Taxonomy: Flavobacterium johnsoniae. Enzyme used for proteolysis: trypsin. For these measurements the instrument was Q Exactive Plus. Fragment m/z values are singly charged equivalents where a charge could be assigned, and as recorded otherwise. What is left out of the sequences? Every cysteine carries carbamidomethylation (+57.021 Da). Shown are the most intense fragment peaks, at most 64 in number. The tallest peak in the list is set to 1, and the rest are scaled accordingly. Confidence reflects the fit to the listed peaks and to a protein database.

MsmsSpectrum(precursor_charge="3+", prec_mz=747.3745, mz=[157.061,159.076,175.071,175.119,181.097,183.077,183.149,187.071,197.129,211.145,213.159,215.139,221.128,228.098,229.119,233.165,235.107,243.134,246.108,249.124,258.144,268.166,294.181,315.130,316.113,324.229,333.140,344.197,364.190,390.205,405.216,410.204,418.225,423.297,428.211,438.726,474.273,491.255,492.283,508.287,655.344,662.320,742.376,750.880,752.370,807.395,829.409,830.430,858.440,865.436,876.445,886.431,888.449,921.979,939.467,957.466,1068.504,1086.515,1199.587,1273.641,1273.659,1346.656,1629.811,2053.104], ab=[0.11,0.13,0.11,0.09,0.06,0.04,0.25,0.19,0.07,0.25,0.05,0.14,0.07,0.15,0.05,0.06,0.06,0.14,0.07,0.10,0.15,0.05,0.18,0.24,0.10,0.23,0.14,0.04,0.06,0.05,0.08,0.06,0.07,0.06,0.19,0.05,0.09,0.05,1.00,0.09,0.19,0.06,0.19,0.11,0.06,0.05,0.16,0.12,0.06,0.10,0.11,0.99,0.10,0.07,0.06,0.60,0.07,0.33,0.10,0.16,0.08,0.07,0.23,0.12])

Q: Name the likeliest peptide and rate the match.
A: SSASIYALTFLEAGSSYPTFK
Confidence: very strong, 99%

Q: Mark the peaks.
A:
| m/z | ion |
|---|---|
| 294.181 | y2 |
| 492.283 | y4 |
| 655.344 | y5 |
| 742.376 | y6 |
| 829.409 | y7 |
| 886.431 | y8 |
| 957.466 | y9 |
| 1086.515 | y10 |
| 1199.587 | y11 |
| 1346.656 | y12 |
| 175.071 | b2 |
| 246.108 | b3 |
| 333.140 | b4 |
| 474.273 | y4-H2O |
| 1068.504 | y10-H2O |
| 157.061 | b2-H2O |
| 228.098 | b3-H2O |
| 315.130 | b4-H2O |
| 428.211 | b5-H2O |
| 662.320 | b7-H2O |
| 876.445 | b9-H2O |
| 159.076 | internal-SA |
| 197.129 | internal-LT-H2O |
| 215.139 | internal-LT |
| 221.128 | internal-TF-CO |
| 235.107 | internal-YA |
| 243.134 | internal-LE |
| 249.124 | internal-TF |
| 390.205 | internal-FLE |